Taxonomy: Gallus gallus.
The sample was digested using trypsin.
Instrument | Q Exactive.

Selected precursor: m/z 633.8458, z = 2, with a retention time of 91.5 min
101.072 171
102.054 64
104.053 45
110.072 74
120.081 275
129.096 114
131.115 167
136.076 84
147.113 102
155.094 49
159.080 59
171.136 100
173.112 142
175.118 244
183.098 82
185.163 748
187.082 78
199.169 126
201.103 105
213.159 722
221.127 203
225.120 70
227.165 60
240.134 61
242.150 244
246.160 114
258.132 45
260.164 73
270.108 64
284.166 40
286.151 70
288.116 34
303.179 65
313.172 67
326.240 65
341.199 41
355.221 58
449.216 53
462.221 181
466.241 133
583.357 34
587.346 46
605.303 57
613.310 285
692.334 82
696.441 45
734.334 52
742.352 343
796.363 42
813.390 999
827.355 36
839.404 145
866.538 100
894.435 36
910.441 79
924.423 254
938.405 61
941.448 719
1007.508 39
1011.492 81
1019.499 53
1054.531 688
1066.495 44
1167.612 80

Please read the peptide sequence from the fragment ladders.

With a charge of 2+, the precursor at m/z 633.8458 amounts to 1265.677 Da as a neutral molecule.

Take water plus a proton (19.018) as the start and read the y series from the C-terminus:
y1 175.118: +156.100 = R
y2 303.179: +128.061 = Q
y3 466.241: +163.062 = Y
y4 613.310: +147.069 = F
y5 742.352: +129.042 = E
y6 813.390: +71.038 = A
y7 941.448: +128.058 = Q
y8 1054.531: +113.083 = L/I
y9 1167.612: +113.081 = L/I
The gap from the last y ion to the whole peptide (MH+) is 99.07, which corresponds to V

b-ion series, N-terminus onward, starting at 1.007 (a proton):
b2 213.159: +212.152 = a gap that fits L/I + V (order open)
b3 326.240: +113.081 = L/I

VLLQAEFYQR matches; calculated mass 1265.677 Da. The steps do not tell L from I, so the letters chosen there are not shown by the ladders.

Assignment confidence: firm
Fragment matches: 101.072 (Q immonium), 102.054 (E immonium), 120.081 (F immonium), 136.076 (Y immonium), 175.118 (y1), 185.163 (a2), 213.159 (b2), 242.150 (internal-LQ), 286.151 (y2-NH3), 303.179 (y2), 326.240 (b3), 449.216 (y3-NH3), 462.221 (y7-H2O++), 466.241 (y3), 613.310 (y4), 742.352 (y5), 796.363 (y6-NH3), 813.390 (y6), 924.423 (y7-NH3), 941.448 (y7), 1054.531 (y8), 1167.612 (y9)